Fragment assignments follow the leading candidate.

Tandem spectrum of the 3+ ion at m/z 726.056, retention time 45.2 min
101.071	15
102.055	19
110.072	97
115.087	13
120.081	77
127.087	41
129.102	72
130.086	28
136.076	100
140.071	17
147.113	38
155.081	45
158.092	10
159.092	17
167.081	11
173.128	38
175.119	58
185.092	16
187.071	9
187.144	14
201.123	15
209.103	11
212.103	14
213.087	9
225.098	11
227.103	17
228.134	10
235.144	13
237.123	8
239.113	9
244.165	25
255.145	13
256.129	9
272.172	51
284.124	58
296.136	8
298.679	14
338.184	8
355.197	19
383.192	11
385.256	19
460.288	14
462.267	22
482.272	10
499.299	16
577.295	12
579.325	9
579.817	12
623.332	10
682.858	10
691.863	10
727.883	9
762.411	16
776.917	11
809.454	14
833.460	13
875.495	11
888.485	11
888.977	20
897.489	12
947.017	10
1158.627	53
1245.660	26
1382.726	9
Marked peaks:
| m/z | ion |
|---|---|
| 101.071 | Imm-Q |
| 102.055 | Imm-E |
| 110.072 | Imm-H |
| 127.087 | a2 |
| 155.081 | b2 |
| 158.092 | y1-NH3 |
| 159.092 | Imm-W |
| 167.081 | int SP-H2O |
| 173.128 | int SL-CO |
| 175.119 | y1 |
| 185.092 | int SP |
| 201.123 | int SL |
| 209.103 | int AH |
| 225.098 | int HS |
| 227.103 | int PE |
| 228.134 | int VQ |
| 256.129 | a3 |
| 284.124 | b3 |
| 296.136 | int AHS |
| 355.197 | a4 |
| 383.192 | b4 |
| 462.267 | y4 |
| 577.295 | y5 |
| 579.817 | y9++ |
| 623.332 | y10++ |
| 682.858 | y11-H2O++ |
| 691.863 | y11++ |
| 762.411 | y6 |
| 776.917 | y13++ |
| 833.460 | y14++ |
| 875.495 | y7 |
| 888.485 | y15-H2O++ |
| 888.977 | y15-NH3++ |
| 897.489 | y15++ |
| 947.017 | y16++ |
| 1158.627 | y9 |
| 1245.660 | y10 |
| 1382.726 | y11 |
Leading candidate: GPEVQLVAHSPWLK(+57.02)DSLSR - 0.90
Cleavages seen: 13 of 18
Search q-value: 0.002
Observed mass: 2175.146 Da
Order not fixed by the main ion series: G1-P2, V7-A8, P11-W12, S16-S18

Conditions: The study covers Homo sapiens and Mycobacterium tuberculosis H37Rv. Experimental condition: material: exhaled breath condensate; extract: total protein, trypsin digest. Digestion of the proteins employed trypsin. Instrument: Q Exactive HF-X.